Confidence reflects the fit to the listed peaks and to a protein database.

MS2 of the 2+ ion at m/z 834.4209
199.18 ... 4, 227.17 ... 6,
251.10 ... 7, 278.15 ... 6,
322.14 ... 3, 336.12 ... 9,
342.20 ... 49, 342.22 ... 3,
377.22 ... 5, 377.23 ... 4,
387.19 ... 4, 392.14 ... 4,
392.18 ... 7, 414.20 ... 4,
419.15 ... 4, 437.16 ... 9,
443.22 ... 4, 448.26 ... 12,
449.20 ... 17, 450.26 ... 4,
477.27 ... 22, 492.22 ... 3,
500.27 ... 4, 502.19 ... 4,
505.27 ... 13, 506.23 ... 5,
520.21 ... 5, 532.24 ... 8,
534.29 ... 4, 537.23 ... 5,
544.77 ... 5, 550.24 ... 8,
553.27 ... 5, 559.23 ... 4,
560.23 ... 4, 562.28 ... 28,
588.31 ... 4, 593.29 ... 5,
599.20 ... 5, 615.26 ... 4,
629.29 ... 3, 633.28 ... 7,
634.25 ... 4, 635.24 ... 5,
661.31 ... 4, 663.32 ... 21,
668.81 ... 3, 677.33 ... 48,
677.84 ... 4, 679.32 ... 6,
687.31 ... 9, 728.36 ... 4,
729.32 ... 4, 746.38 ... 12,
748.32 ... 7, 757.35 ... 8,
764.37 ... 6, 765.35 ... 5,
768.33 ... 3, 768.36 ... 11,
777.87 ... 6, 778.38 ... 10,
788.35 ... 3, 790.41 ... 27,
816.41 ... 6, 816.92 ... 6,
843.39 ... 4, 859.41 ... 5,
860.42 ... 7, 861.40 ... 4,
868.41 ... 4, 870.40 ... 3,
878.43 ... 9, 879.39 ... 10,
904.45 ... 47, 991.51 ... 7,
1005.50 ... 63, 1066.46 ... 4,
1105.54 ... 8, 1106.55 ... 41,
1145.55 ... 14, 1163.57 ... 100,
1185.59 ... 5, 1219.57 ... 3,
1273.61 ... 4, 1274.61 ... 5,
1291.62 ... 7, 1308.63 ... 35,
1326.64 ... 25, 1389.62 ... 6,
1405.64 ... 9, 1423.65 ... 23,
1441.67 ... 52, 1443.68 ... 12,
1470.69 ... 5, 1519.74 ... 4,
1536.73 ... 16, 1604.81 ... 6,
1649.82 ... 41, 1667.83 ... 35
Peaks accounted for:
199.18	a2
227.17	b2
278.15	y2
336.12	internal DYG
342.20	b3
377.22	y3
392.18	internal IDY
414.20	internal INDA
437.16	internal DYGT
443.22	internal TNIN
448.26	y4
449.20	internal IDYG
477.27	a4
505.27	b4
534.29	a5
544.77	y10-H2O++
562.28	b5
663.32	b6
677.33	y6
746.38	b7-H2O
764.37	b7
777.87	y14++
790.41	y7
860.42	b8-H2O
861.40	b8-NH3
878.43	b8
904.45	y8
991.51	b9
1005.50	y9
1105.54	b10
1106.55	y10
1145.55	y11-H2O
1163.57	y11
1273.61	b12-H2O
1274.61	b12-NH3
1291.62	b12
1308.63	y12-H2O
1326.64	y12
1423.65	y13-H2O
1441.67	y13
1536.73	y14-H2O
1667.83	p
Candidates: {"IIDYGTTNINDAVMK": 0.99}
Elemental formula: C72H118N18O25S
Theoretical neutral mass: 1666.8236 Da
Error: +2.2 ppm
Share of listed intensity explained: 71%
Bond coverage: 13 of 14
Stretches of unproven order: M14-K15

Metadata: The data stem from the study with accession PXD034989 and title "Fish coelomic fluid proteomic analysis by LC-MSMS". Proteolysis: trypsin. Run on timsTOF Pro.